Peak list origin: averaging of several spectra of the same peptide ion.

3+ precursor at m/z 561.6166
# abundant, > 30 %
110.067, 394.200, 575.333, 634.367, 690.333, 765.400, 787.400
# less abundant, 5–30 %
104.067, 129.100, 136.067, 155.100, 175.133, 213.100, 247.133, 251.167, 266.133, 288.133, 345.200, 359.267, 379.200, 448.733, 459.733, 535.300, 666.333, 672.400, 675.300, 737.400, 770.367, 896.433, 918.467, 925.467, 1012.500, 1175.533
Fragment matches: y5 = 575.33, y6 +D = 690.33, y7 +P = 787.40, y7++ = 394.20, y8 +M = 918.47, y8++ = 459.73, b5 = 535.30, b6 +V = 634.37, b7 +M = 765.40, b8 +M = 896.43, b8++ = 448.73, y7-NH3 = 770.37, a2 = 129.10
Interpretation: GVLHQVMMPDSEALR
Estimated confidence: probable
Competing matches: nothing close
Mods: none; Molecular formula: C71H119N21O22S2; Explained intensity: 57%

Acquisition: Sampled organism(s): Rattus norvegicus. Frag. method: CID.